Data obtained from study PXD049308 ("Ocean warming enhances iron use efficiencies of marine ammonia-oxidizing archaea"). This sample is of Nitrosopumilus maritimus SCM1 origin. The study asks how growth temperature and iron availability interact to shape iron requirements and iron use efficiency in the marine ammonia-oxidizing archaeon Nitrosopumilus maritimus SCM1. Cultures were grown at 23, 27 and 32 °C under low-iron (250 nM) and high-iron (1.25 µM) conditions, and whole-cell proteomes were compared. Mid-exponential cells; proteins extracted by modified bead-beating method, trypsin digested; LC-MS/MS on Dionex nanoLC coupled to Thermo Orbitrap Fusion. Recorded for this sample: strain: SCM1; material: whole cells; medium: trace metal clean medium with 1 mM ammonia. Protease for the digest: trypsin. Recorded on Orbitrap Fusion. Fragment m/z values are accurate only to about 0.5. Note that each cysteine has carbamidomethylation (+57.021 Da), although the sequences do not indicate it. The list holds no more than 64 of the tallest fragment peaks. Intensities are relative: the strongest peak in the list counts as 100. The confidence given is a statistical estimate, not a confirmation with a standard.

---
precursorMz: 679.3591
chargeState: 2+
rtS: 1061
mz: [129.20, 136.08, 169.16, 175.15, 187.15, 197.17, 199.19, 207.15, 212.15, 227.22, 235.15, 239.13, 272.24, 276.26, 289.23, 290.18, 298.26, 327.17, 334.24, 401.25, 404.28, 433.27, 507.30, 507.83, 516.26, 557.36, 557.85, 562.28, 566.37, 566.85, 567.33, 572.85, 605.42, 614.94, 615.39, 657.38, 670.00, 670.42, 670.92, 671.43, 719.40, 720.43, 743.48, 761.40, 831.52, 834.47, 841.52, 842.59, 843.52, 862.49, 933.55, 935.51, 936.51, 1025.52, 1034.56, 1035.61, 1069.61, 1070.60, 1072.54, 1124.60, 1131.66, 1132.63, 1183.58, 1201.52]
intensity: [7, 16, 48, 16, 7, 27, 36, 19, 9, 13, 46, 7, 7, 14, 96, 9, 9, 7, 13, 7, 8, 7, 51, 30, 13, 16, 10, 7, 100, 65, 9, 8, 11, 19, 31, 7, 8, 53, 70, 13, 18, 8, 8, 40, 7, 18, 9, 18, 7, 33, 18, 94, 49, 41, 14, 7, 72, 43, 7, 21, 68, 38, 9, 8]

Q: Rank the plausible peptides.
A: ERDDVILIDNR
Match confidence: highly likely

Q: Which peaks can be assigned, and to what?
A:
  175.15 y1
  272.24 y2-NH3
  289.23 y2
  401.25 b3
  404.28 y3
  516.26 b4
  614.94 y10++
  615.39 b5
  670.42 prec-H2O++
  743.48 y6
  841.52 b7
  842.59 y7
  843.52 y7 iso1
  1069.61 b9
  1070.60 b9 iso1
  1072.54 y9
  1183.58 b10

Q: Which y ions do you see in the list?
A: y1, y2, y3, y6, y7, y9 and y10.

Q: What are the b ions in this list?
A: b3, b4, b5, b7, b9 and b10.

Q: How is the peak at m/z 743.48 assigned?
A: m/z 743.48 is y6: the last 6 residues (ILIDNR), charge 1+.

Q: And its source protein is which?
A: Rhodanese domain protein (Nmar_0680, A9A487), residues 149 to 159.